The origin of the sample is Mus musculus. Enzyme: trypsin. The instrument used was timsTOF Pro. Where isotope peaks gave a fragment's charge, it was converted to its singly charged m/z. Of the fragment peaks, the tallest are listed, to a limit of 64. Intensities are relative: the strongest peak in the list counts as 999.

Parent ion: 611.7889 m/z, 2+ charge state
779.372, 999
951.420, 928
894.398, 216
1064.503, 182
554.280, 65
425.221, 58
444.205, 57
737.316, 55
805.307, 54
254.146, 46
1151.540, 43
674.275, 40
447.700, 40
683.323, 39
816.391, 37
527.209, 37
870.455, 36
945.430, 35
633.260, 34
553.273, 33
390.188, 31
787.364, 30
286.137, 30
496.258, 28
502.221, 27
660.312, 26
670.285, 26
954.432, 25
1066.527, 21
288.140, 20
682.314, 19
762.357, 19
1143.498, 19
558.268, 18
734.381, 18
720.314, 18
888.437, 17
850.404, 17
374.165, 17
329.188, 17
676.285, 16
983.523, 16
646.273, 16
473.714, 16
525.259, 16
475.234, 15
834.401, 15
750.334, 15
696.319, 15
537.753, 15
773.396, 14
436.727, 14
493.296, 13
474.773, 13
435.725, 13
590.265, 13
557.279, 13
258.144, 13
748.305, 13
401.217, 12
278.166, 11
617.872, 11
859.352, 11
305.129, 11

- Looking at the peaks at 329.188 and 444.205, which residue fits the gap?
  The residue matching the gap of 115.017 is aspartate (D), residue mass 115.027.

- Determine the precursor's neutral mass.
  Neutral mass: 1221.563 Da; formula: (m/z − 1.00728) × 2.

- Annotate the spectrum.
  425.221  y3 +FMK
496.258  y4 +A
553.273  y5 +G
682.314  y6 +E
779.372  y7 +P
390.188  y7++
894.398  y8 +D
447.700  y8++
951.420  y9 +G
1064.503  y10 +I
1151.540  y11 +S
329.188  b4
444.205  b5 +D
945.430  b10
762.357  y7-NH3
254.146  b3-H2O
258.144  internal-SIG
286.137  internal-IGD

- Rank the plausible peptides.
  1. ASIGDPEGAFMK | 99%